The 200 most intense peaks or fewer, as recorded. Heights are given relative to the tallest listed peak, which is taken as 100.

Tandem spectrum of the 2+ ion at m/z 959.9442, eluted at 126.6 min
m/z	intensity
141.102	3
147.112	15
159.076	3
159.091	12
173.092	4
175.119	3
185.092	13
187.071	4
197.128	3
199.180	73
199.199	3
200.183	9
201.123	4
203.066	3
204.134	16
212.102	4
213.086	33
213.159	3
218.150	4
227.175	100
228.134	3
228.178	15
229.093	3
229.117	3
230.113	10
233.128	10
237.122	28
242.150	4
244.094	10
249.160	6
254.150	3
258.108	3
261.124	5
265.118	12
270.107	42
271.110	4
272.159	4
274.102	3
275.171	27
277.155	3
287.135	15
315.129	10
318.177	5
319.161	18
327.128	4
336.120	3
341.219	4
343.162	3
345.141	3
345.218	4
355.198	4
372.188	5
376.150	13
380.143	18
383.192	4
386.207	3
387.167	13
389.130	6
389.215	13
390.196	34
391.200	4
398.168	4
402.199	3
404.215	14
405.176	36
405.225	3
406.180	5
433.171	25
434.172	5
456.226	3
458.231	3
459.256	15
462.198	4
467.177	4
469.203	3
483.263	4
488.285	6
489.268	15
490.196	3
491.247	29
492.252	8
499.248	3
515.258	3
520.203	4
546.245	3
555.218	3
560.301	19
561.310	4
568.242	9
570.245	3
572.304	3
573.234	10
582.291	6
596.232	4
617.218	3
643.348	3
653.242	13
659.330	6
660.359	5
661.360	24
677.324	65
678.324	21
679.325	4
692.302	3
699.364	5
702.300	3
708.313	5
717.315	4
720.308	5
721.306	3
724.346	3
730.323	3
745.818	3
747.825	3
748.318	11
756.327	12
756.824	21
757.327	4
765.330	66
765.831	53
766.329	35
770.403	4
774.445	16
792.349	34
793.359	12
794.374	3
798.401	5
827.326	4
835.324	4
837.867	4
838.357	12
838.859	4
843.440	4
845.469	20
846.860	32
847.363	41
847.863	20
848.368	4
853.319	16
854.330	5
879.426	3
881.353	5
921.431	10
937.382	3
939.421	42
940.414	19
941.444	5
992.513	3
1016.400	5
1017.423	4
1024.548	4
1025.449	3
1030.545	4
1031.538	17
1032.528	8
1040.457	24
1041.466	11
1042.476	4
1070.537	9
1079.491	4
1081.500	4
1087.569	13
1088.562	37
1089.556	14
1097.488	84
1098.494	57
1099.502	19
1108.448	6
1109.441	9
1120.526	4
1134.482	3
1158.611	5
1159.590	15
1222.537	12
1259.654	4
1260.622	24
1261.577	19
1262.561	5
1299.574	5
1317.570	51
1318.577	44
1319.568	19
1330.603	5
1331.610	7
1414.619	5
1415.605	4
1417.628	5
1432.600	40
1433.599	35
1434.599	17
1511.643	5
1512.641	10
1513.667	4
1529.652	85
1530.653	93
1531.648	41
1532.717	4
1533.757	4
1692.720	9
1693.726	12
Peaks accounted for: 147.112 -> y1 +K; 218.150 -> y2 +A; 275.171 -> y3 +G; 404.215 -> y4 +E; 491.247 -> y5 +S; 677.324 -> y6 +W; 792.349 -> y7 +D; 939.421 -> y8 +F; 1040.457 -> y9 +T; 1097.488 -> y10 +G; 1317.570 -> y12 +GY; 1432.600 -> y13 +D; 1529.652 -> y14 +P; 765.330 -> y14(2+); 1692.720 -> y15 +Y; 846.860 -> y15(2+); 227.175 -> b2 +LL; 879.426 -> b8; 201.123 -> y2-NH3; 386.207 -> y4-H2O; 1511.643 -> y14-H2O; 756.327 -> y14-H2O(2+); 199.180 -> a2; 159.076 -> int(GT); 185.092 -> int(PD-CO); 187.071 -> int(EG); 213.086 -> int(PD); 233.128 -> int(YP-CO); 249.160 -> int(LY-CO); 258.108 -> int(EGA); 261.124 -> int(YP); 270.107 -> int(PDG); 274.102 -> int(SEG); 277.155 -> int(LY); 336.120 -> int(DGY); 345.141 -> int(SEGA); 376.150 -> int(YPD); 433.171 -> int(YPDG); 159.091 -> imm. W; 200.183 -> a2 13C; 228.178 -> b2 13C; 271.110 -> int(PDG) 13C; 434.172 -> int(YPDG) 13C; 492.252 -> y5 13C; 678.324 -> y6 13C; 679.325 -> y6 13C2; 756.824 -> y14-H2O(2+) 13C; 757.327 -> y14-H2O(2+) 13C2; 765.831 -> y14(2+) 13C; 766.329 -> y14(2+) 13C2; 793.359 -> y7 13C; 847.363 -> y15(2+) 13C; 847.863 -> y15(2+) 13C2; 848.368 -> y15(2+) 13C3; 1041.466 -> y9 13C; 1042.476 -> y9 13C2; 1098.494 -> y10 13C; 1099.502 -> y10 13C2; 1318.577 -> y12 13C; 1433.599 -> y13 13C; 1434.599 -> y13 13C2; 1530.653 -> y14 13C; 1531.648 -> y14 13C2; 1693.726 -> y15 13C
Match: LLYPDGYGTFDWSEGAK
Confidence: near certain, 99%
Modified residues: none
Chemical formula: C90H123N19O28
Calculated mass: 1917.8785 Da
Intensity explained: 61%
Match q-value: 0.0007
From protein: Uncharacterized protein (Bd0095, Q6MRI4)
Location: 231-247

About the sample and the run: Recorded for this sample: organism: Bdellovibrio bacteriovorus; material: cells; extract: whole cell extract; method: Q Exactive, HCD, 120 min gradient. Proteolytic enzyme: trypsin. Frag. method: HCD.